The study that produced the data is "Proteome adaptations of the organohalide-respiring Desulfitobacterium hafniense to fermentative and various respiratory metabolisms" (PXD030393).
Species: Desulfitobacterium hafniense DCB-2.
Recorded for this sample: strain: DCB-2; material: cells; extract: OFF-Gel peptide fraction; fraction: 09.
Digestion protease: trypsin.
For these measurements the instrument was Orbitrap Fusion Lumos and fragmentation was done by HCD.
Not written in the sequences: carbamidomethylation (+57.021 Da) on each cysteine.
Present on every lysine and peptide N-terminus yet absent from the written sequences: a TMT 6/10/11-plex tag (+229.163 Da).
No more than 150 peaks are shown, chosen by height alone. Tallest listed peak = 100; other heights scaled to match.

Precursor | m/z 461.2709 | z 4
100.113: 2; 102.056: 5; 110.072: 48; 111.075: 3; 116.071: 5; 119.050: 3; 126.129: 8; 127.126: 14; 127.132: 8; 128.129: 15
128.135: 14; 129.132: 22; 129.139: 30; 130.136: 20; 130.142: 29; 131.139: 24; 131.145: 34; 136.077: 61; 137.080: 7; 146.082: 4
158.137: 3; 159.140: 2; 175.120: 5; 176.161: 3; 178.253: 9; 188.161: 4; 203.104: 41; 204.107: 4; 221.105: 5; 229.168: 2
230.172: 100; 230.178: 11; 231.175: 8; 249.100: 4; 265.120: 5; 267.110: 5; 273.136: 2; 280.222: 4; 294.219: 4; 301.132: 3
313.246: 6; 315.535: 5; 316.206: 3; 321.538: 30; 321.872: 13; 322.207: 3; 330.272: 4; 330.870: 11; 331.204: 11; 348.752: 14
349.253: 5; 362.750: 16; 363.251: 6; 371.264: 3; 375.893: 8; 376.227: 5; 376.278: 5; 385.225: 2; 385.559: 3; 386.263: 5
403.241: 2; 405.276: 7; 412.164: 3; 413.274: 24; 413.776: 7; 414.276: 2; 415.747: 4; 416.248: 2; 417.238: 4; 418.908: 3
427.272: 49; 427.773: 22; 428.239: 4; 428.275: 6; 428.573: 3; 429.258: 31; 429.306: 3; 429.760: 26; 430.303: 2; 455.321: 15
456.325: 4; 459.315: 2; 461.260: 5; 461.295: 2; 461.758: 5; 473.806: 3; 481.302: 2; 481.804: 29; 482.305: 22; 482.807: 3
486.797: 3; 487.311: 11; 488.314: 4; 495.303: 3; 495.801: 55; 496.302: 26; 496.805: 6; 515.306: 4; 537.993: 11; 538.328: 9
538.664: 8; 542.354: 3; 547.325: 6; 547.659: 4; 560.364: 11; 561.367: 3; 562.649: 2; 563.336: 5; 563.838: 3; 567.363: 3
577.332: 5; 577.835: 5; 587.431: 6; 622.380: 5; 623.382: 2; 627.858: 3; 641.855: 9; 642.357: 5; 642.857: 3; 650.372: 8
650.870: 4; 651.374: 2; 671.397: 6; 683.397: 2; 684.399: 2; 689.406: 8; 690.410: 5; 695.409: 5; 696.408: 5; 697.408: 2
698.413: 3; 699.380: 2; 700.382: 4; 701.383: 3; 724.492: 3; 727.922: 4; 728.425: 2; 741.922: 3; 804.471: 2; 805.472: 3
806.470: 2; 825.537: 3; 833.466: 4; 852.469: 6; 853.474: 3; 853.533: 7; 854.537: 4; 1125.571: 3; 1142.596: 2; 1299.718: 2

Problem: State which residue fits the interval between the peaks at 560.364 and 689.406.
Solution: The gap comes to 129.042. The residue that fits is glutamate (E), residue mass 129.043.

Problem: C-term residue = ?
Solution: Serine, S.

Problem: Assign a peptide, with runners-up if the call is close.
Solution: KHEHYEKPS [99%]

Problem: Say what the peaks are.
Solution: 230.172 -> intact tag, 136.077 -> imm Y, 495.801 -> b4 2+, 427.272 -> b3 2+, 110.072 -> imm H, 203.104 -> y2, 131.145 -> reporter, 129.139 -> reporter, 130.142 -> reporter, 496.302 -> b4 2+ isotope, 131.139 -> reporter, 427.773 -> b3 2+ isotope, 129.132 -> reporter, 130.136 -> reporter, 362.750 -> b2 2+, 128.129 -> reporter, 455.321 -> int KP, 128.135 -> reporter, 127.126 -> reporter, 331.204 -> b4 3+ isotope, 560.364 -> y3, 487.311 -> int EK, 330.870 -> b4 3+, 641.855 -> b6 2+, 126.129 -> reporter, 127.132 -> reporter, 650.372 -> int YEK, 689.406 -> y4, 231.175 -> intact tag isotope, 853.533 -> b3, 137.080 -> imm Y isotope, 363.251 -> b2 2+ isotope, 852.469 -> y5, 671.397 -> y4-H2O, 496.805 -> b4 2+ 2nd isotope, 587.431 -> b1, 547.325 -> b7 3+, 428.275 -> b3 2+ 2nd isotope, 642.357 -> b6 2+ isotope, 577.332 -> b5 2+, 267.110 -> int HE, 690.410 -> y4 isotope, 577.835 -> b5 2+ isotope, 102.056 -> imm E, 547.659 -> b7 3+ isotope, 428.239 -> b6 3+, 204.107 -> y2 isotope, 249.100 -> int HE-H2O, 294.219 -> b1 2+, 456.325 -> int KP isotope, 854.537 -> b3 isotope, 488.314 -> int EK isotope, 724.492 -> b2, 642.857 -> b6 2+ 2nd isotope, 111.075 -> imm H isotope, 825.537 -> a3, 561.367 -> y3 isotope, 853.474 -> y5 isotope, 428.573 -> b6 3+ isotope, 486.797 -> b4-H2O 2+, 301.132 -> int HY, 542.354 -> y3-H2O, 385.559 -> b5 3+ isotope, 273.136 -> int HY-CO, 385.225 -> b5 3+, 651.374 -> int YEK isotope, 459.315 -> int EK-CO

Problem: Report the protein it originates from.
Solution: Small ribosomal subunit protein bS21 (rpsU, B8FUM7), residues 34 to 42.

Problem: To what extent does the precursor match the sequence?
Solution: The calculated m/z equals 461.2674; accordingly, the error equals +7.6 ppm.

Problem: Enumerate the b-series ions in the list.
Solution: b1, b2, b3, b4, b5, b6 and b7.

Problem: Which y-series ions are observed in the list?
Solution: y2, y3, y4 and y5.